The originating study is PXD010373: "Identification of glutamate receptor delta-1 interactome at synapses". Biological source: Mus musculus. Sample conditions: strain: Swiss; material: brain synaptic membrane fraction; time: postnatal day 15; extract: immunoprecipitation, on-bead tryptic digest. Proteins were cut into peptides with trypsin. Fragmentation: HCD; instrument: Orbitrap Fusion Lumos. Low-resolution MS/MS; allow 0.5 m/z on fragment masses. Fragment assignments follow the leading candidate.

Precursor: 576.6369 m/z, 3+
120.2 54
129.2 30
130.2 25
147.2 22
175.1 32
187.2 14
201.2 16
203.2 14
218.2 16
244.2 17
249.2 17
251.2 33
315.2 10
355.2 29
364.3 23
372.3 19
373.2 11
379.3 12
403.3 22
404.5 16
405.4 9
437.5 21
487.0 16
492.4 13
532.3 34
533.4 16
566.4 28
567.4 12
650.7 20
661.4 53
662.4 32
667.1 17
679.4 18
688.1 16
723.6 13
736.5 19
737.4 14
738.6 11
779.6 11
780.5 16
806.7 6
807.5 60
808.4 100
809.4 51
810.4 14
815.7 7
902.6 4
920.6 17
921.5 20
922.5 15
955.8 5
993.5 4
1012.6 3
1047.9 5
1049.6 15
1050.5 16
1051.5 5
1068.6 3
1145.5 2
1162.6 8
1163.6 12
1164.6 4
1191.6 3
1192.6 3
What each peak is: immonium F = 120.2 | y_1-H2O+ = 129.2 | y_1+ = 147.2 | a_2+ = 175.1 | y_2-NH3+ = 201.2 | b_2+ = 203.2 | y_2+ = 218.2 | y_4+ = 403.3 | b_8++ = 404.5 | y_5+ = 532.3 | y_5+ iso1 = 533.4 | b_5+ = 566.4 | b_5+ iso1 = 567.4 | y_12++ = 650.7 | y_6+ = 661.4 | b_6+ = 679.4 | b_7+ = 736.5 | y_7+ = 808.4 | y_7+ iso1 = 809.4 | b_9-H2O+ = 902.6 | b_9+ = 920.6 | y_8+ = 921.5 | y_8+ iso1 = 922.5 | y_10+ = 1049.6 | y_11-NH3+ = 1145.5 | y_11+ = 1162.6
Peptide call: DSIIHIGAIFEENAAK
How sure: 99%
Chemical formula: C77H122N20O25 | Calculated monoisotopic mass: 1726.8890 Da | Mass error: -0.1 ppm | Intensity explained: 54% | Cleavages seen: 12 of 15 | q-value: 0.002 | Protein match: Glutamate receptor ionotropic, delta-1 (Grid1, Q61627) | Protein positions: 21-36 | Taxon: Mus musculus | Precursor neutral mass: 1726.889 Da | Peptide ends: one end was not made by the enzyme